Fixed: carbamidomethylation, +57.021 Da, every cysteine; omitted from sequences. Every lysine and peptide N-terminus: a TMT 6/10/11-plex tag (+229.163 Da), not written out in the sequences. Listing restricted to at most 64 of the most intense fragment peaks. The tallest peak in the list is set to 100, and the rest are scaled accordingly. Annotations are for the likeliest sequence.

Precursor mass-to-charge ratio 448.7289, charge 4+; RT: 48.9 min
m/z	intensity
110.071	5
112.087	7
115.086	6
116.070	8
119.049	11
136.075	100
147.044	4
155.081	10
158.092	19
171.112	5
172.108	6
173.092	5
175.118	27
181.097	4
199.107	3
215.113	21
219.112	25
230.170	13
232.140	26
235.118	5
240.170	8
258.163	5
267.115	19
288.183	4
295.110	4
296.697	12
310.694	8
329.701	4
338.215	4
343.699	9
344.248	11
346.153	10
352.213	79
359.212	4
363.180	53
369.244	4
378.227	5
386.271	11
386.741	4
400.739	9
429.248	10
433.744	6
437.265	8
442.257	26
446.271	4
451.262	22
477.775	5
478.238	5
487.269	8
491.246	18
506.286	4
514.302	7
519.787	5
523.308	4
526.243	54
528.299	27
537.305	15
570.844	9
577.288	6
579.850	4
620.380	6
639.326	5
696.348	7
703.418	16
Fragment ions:
136.075  Imm-Y
352.213  b4-H3PO4++
526.243  y4
363.180  y3
175.118  y1
528.299  b8-H3PO4++
232.140  y2
451.262  b6-H3PO4++
215.113  y2-NH3
267.115  int. YM-CO
158.092  y1-NH3
491.246  b6-H2O++
703.418  b4-H3PO4
230.170  cleaved tag
386.271  b1
155.081  int. PG
346.153  y3-NH3
400.739  b5-H3PO4++
310.694  b3++
696.348  y6
112.087  Imm-R-NH3
577.288  b8++
620.380  b3
110.071  Imm-H
639.326  y5
171.112  int. GI
235.118  int. PH
181.097  int. PT-H2O
295.110  int. YM
199.107  int. PT
Interpretation: RPHT[Phospho]PTPGIYMGR - confident
Monoisotopic mass: 1790.8854 Da
Mass error: +0.6 ppm
Matched intensity: 70%
Bonds covered: 8 of 12
Protein match: Transformer-2 protein homolog beta (TRA2B, P62995)
Organism: Homo sapiens
Order not fixed by the main ion series: P2-H3, T4-P7

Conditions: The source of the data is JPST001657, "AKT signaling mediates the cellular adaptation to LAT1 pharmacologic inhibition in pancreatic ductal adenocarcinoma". The sample comes from Homo sapiens. The proteins underwent trypsin digestion. For these measurements the instrument was Q Exactive.